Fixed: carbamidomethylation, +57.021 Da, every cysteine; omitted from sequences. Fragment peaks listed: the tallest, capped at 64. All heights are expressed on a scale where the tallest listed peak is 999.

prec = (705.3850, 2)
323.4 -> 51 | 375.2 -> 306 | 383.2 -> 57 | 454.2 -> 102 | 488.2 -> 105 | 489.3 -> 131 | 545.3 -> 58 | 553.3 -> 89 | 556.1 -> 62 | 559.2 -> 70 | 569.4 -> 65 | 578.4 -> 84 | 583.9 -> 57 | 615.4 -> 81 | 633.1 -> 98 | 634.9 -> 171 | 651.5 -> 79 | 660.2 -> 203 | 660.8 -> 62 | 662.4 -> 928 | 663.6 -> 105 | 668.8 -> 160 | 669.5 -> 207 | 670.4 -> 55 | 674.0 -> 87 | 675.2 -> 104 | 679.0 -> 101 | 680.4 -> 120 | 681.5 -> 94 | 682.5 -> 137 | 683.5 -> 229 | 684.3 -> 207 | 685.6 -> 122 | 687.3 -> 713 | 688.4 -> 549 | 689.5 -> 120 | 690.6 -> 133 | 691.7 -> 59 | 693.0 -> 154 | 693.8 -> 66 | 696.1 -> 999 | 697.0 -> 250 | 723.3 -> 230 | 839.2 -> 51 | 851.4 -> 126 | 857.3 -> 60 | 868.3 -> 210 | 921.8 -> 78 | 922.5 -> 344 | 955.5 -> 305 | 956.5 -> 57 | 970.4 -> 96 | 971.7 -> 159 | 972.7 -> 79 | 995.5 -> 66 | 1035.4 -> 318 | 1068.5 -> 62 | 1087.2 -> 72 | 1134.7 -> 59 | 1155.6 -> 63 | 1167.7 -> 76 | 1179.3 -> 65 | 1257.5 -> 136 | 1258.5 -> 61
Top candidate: CDVIAQGIVMAVK(+6), almost certain, 99%
Calculated mass: 1408.7514 Da; Protein: Succinate--CoA ligase [ADP-forming] subunit beta, mitochondrial (Sucla2, Q9Z2I9); Residues: 384-396; Measured neutral mass: 1408.755 Da
What each peak is: y4 at 454.2, y5 at 553.3, y7 at 723.3, y8 at 851.4, y9 at 922.5, y10 at 1035.4, y11 at 1134.7, b3 at 375.2, b4 at 488.2, b5 at 559.2, b6 at 687.3, b8 at 857.3, b12 at 1257.5, b8-H2O at 839.2, p-H2O²⁺ at 696.1, b12 M+1 at 1258.5

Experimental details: Biological source: Mus musculus. Experimental condition: strain: TtT/GF; material: cultured cells; silac mix: vehicle (light) and TGFβ (heavy); fraction: fraction 7. The protein sample was treated with trypsin for digestion. The spectra were recorded on LTQ Orbitrap. Fragment m/z values are accurate only to about 0.5.